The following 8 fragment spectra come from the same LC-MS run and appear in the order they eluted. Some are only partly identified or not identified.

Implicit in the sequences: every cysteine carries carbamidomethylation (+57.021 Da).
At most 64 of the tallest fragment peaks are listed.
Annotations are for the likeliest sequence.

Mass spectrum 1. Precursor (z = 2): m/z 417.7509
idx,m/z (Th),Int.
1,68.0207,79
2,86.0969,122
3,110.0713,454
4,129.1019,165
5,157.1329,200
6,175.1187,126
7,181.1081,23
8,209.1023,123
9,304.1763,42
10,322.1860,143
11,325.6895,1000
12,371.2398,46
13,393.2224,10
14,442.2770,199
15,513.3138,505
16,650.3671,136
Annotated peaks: 175.12 y1 | 371.24 y3 | 442.28 y4 | 513.31 y5 | 650.37 y6 | 325.69 y6^2 | 322.19 b3 | 393.22 b4 | 304.18 b3-18 | 157.13 a2 | 181.11 int(HA-28) | 209.10 int(HA) | 86.10 Imm-L/I | 110.07 Imm-H
Assignment: AIHAAPVR (0.95)
Formula: C37H63N13O9
Calculated mass: 833.4872 Da
Mass error: +0.1 ppm
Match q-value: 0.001
Source protein: Histidine ammonia-lyase (hutH, Q88CZ7)

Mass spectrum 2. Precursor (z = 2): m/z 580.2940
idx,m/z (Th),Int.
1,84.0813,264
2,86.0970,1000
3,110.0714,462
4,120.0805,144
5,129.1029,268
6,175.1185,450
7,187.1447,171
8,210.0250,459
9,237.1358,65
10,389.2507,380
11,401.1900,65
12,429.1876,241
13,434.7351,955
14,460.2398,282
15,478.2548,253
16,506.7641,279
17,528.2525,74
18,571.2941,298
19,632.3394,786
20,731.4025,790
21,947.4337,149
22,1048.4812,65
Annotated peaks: 175.12 y1 | 389.25 y3 | 632.34 y5 | 731.40 y6 | 434.74 y7^2 | 478.25 y8^2 | 506.76 y9^2 | 429.19 b4 | 528.25 b5 | 401.19 a4 | 571.29 parent-18^2 | 237.14 int(HV) | 86.10 Imm-L/I | 110.07 Imm-H | 120.08 Imm-F
Assignment: FGSHVQDITR (0.98)
Formula: C50H78N16O16
Calculated mass: 1158.5782 Da
Mass error: -4.1 ppm
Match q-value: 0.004
Source protein: Sarcosine oxidase (PP_3775, Q88GE9)

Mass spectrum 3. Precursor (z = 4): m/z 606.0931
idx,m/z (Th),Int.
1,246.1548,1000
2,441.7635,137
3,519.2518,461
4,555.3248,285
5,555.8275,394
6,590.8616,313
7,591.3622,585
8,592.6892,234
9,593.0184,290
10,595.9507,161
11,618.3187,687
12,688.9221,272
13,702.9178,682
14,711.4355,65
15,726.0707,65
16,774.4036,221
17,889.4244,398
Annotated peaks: none
Assignment: no reliable match

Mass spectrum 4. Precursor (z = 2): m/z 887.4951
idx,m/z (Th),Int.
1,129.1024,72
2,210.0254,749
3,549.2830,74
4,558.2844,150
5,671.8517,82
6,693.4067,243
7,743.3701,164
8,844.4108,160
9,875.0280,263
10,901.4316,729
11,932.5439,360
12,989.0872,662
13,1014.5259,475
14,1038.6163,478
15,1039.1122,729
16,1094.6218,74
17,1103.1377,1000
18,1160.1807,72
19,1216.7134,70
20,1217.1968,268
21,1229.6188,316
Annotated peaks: none
Assignment: no reliable match

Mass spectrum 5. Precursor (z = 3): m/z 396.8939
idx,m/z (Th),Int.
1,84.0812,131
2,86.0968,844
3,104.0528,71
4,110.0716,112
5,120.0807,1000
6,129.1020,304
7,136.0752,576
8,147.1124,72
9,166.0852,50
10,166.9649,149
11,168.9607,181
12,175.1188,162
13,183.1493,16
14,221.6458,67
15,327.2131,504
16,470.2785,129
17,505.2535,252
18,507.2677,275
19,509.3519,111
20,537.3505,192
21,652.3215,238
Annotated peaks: 175.12 y1 | 505.25 y4 | 652.32 y5 | 327.21 b3 | 537.35 b5 | 509.35 a5 | 86.10 Imm-L/I | 120.08 Imm-F
Assignment: RGLPIFGICR (0.90)
Formula: C53H89N17O12S
Calculated mass: 1187.6597 Da
Mass error: +0.1 ppm
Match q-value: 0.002
Source protein: gamma-glutamyl-gamma-aminobutyrate hydrolase (PP_3598, Q88GW9)

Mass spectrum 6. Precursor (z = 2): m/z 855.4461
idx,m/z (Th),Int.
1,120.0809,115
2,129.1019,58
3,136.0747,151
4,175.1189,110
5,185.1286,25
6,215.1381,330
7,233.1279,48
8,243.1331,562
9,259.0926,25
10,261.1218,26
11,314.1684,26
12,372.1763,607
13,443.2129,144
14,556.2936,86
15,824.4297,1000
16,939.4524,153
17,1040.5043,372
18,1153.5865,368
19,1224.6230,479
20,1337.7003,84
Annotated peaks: none
Assignment: unassigned

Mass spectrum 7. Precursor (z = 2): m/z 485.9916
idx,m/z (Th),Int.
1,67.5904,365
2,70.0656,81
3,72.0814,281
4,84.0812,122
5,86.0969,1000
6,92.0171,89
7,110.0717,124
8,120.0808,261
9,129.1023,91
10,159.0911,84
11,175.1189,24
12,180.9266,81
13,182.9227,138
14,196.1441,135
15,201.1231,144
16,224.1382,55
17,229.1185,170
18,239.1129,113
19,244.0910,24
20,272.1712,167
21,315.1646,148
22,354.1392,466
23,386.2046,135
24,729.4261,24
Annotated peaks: none
Assignment: no confident match

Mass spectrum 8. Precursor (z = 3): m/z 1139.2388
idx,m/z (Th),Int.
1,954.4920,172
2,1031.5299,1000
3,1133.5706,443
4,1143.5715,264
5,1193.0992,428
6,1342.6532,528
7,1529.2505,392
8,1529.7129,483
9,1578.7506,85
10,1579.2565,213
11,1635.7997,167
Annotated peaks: none
Assignment: none found

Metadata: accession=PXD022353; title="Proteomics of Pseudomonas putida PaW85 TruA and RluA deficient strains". Sample from Pseudomonas putida KT2440. The study asks how loss of the tRNA pseudouridine synthases TruA or RluA changes the proteome of Pseudomonas putida, in relation to an elevated mutation frequency. Wild-type, truA deletion and rluA deletion strains were grown in three independent cultures each to mid-log phase and compared by label-free whole-cell proteomics. enzyme=trypsin. Mass spectrometer used: LTQ Orbitrap XL.